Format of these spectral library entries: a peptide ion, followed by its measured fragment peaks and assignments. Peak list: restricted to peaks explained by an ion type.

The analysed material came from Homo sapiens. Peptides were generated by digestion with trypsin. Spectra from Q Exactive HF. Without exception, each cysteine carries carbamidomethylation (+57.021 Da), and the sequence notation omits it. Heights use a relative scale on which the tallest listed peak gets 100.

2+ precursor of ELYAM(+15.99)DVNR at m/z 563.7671
112.087 8 <imm(R-17)>
136.076 100 <imm(Y)>
158.094 6 <y1-17>
175.119 38 <y1>
215.140 38 <a2>
243.136 9 <b2>
272.138 6 <y2-17>
289.164 12 <y2>
388.235 8 <y3>
503.262 15 <y4>
586.297 14 <y5-64>
650.294 13 <y5>
657.334 26 <y6-64>
721.335 20 <y6>
820.400 21 <y7-64>
884.404 10 <y7>
Posterior probability: 0.99

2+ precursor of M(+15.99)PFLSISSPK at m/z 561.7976
120.081 57 <imm(F)>
129.103 80 <y1-18>
130.087 16 <y1-17>
147.113 39 <y1>
181.098 44 <b2-64>
217.102 11 <a2>
226.156 26 <y2-18>
244.166 100 <y2>
245.097 24 <b2>
328.167 12 <b3-64>
331.199 22 <y3>
358.215 7 <internal PFL>
374.157 6 <b3-18>
392.164 17 <b3>
400.224 5 <y4-18>
418.232 23 <y4>
445.246 4 <internal PFLS>
488.281 10 <y9(2+)>
529.801 48 <p-64(2+)>
531.319 14 <y5>
552.797 8 <p-18(2+)>
618.349 79 <y6>
731.434 62 <y7>
774.396 4 <b7-18>
815.430 19 <b8-64>
878.501 42 <y8>
975.552 29 <y9>
Posterior probability: 0.99

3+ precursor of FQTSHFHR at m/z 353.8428
110.072 26 <imm(H)>
112.087 4 <imm(R-17)>
120.081 100 <imm(F)>
157.109 1 <y1-18>
158.093 5 <y1-17>
175.120 30 <y1>
197.104 2 <internal SH-28>
225.099 3 <internal SH>
257.139 1 <internal HF-28>
276.136 2 <b2>
285.135 2 <internal HF>
298.657 9 <y4(2+)>
312.179 10 <y2>
342.174 5 <y5(2+)>
392.697 3 <y6(2+)>
442.223 1 <y3-17>
447.724 3 <y7-18(2+)>
448.215 9 <y7-17(2+)>
459.248 17 <y3>
596.307 5 <y4>
683.342 5 <y5>
784.387 1 <y6>
Posterior probability: 0.99

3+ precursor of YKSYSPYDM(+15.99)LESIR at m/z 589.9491
136.076 100 <imm(Y)>
158.094 7 <y1-17>
175.120 50 <y1>
288.204 15 <y2>
292.168 12 <b2>
375.237 28 <y3>
376.153 15 <internal PYD>
379.199 6 <b3>
486.272 7 <y4-18>
504.280 47 <y4>
538.275 8 <y9-64(2+)>
570.280 12 <y9(2+)>
611.284 8 <b5-18>
617.365 37 <y5>
629.292 14 <b5>
700.407 19 <y6-64>
764.400 18 <y6>
815.430 33 <y7-64>
879.427 20 <y7>
1004.447 10 <b8>
1042.495 8 <y8>
1075.545 9 <y9-64>
Posterior probability: 0.99

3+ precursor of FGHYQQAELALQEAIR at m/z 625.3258
110.072 87 <imm(H)>
120.081 100 <imm(F)>
136.076 87 <imm(Y)>
175.120 85 <y1>
288.205 12 <y2>
359.243 13 <y3>
481.212 8 <b8(2+)>
488.285 19 <y4>
599.320 14 <y5-17>
616.346 47 <y5>
633.287 13 <b5>
729.429 47 <y6>
761.344 17 <b6>
800.464 49 <y7>
814.362 9 <b7-18>
835.441 13 <y14(2+)>
854.933 8 <y15-18(2+)>
913.548 20 <y8>
961.420 32 <b8>
1042.580 11 <y9>
1074.524 11 <b9>
1145.556 9 <b10>
Posterior probability: 0.99